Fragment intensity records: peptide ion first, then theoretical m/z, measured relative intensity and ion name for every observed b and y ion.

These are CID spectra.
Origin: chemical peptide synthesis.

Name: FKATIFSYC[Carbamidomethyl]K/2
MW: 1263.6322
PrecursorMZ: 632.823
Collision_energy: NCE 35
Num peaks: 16
276.171 210 b2
307.143 40 y2
347.208 80 b3
448.255 40 b4
470.207 40 y3
557.239 140 y4
559.289 180 y9^2
561.340 140 b5
704.307 370 y5
708.408 70 b6
795.440 30 b7
817.391 170 y6
918.439 340 y7
958.503 30 b8
989.476 999 y8
1118.534 50 b9

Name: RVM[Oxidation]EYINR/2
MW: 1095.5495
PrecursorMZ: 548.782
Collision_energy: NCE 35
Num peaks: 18
175.119 370 y1
256.177 50 b2
266.631 10 b4^2
289.162 70 y2
347.680 30 y5^2
402.246 120 y3
403.212 60 b3
421.197 40 y6^2
461.726 40 b7^2
470.731 120 y7^2
532.255 999 b4
565.309 929 y4
694.352 100 y5
695.318 270 b5
808.402 370 b6
841.387 70 y6
922.445 470 b7
940.456 270 y7

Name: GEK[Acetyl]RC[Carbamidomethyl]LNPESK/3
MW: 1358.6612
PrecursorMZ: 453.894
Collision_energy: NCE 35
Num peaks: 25
147.113 20 y1
187.071 90 b2
230.624 80 y4^2
234.145 300 y2
257.143 10 b4^2
287.645 20 y5^2
337.158 40 b5^2
344.187 10 y6^2
357.177 130 b3
363.187 30 y3
393.700 280 b6^2
424.203 60 y7^2
460.240 450 y4
499.248 30 b8^2
502.253 300 y8^2
513.278 40 b4
563.769 310 b9^2
574.283 480 y5
587.306 999 y9^2
607.285 90 b10^2
651.827 10 y10^2
673.309 270 b5
687.367 30 y6
786.393 40 b6
900.436 50 b7